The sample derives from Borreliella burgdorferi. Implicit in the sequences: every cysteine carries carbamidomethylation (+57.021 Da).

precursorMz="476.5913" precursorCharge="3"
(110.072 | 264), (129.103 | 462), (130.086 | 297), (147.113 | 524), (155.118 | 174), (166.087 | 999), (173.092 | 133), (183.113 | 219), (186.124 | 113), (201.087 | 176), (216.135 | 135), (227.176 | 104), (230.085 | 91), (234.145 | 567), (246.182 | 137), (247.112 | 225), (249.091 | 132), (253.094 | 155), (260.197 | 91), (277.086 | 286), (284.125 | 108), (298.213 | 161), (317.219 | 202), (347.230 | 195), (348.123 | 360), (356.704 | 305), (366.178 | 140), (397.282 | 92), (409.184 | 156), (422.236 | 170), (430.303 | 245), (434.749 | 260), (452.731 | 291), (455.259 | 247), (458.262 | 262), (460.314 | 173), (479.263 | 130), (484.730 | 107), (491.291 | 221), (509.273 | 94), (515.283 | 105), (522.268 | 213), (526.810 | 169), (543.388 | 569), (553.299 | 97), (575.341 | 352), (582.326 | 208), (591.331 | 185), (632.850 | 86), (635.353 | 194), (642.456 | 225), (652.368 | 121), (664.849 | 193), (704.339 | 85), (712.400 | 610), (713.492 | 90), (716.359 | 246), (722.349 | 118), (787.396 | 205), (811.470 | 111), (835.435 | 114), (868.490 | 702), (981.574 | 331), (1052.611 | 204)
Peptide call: VM[+15.9949]EALGVHDILSK (almost certain)
Elemental formula: C62H106N16O20S; Monoisotopic mass: 1426.7490 Da; Precursor mass error: +2.1 ppm; Matched intensity: 65%; Bonds covered: 12 of 12; Residues the ladder does not order: none
Annotation:
- 110.072: immonium H
- 129.103: y1-H2O
- 130.086: y1-NH3
- 147.113: y1
- 173.092: int(EA-CO)
- 183.113: b2-CH4SO
- 201.087: int(EA)
- 216.135: y2-H2O
- 227.176: int(IL)
- 234.145: y2
- 247.112: b2
- 249.091: int(M[+15.9949]E-CO)
- 253.094: int(HD)
- 277.086: int(M[+15.9949]E)
- 347.230: y3
- 348.123: int(M[+15.9949]EA)
- 356.704: y6++
- 366.178: int(HDI)
- 409.184: int(GVHD)
- 434.749: y8++
- 455.259: parent-CH4SO+++
- 460.314: y4
- 479.263: int(HDIL)
- 484.730: b9++
- 491.291: y9++
- 526.810: y10++
- 553.299: b6-CH4SO
- 575.341: y5
- 582.326: y11-H2O++
- 591.331: y11++
- 632.850: y12-CH4SO++
- 652.368: b7-CH4SO
- 664.849: y12++
- 712.400: y6
- 716.359: b7
- 811.470: y7
- 868.490: y8
- 981.574: y9
- 1052.611: y10